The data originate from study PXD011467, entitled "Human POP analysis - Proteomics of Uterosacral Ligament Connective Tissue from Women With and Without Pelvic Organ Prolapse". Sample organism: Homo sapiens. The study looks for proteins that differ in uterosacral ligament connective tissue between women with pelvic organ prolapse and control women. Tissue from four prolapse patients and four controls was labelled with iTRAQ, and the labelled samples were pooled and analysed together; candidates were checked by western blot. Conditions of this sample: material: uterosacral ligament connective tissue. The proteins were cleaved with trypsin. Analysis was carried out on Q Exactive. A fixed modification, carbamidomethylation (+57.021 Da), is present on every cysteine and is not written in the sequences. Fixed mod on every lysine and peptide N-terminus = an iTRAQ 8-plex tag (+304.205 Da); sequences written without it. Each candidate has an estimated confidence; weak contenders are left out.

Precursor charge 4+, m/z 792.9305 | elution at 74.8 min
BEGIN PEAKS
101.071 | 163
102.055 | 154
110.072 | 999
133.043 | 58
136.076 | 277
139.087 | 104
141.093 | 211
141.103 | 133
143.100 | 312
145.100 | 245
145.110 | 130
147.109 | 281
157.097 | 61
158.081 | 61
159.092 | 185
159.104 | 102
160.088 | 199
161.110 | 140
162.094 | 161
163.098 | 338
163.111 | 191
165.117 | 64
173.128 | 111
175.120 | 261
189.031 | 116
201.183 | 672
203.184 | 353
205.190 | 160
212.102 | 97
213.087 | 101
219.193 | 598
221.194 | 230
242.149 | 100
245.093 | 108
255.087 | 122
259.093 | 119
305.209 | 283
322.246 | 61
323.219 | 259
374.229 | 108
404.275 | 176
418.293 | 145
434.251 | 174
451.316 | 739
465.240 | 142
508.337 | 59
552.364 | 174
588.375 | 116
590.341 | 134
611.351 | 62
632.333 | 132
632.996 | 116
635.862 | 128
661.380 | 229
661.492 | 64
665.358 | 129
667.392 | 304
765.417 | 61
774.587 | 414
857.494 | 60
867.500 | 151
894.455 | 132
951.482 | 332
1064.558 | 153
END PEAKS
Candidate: CTVTGAGIGPTIQIGEETVITVDTK
Assignment confidence: highly likely, 90%
Elemental formula: C123[13C]14H234N34[15N]2O46S
Theoretical neutral mass: 3167.7209 Da
Error: -8.8 ppm
Explained intensity: 24%
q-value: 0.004
Order not shown by the fragments: T2-V3, T4-A6, G9-I20, T21-V22
Fragment matches: imm Q = 101.07, imm E = 102.06, imm C(cam) = 133.04, whole tag = 305.21, y5^2+ = 434.25, y1 = 451.32, b1 = 465.24, y2 = 552.36, b3 = 665.36, y3 = 667.39, y5 = 867.50, b6 = 894.46, b7 = 951.48, b8 = 1064.56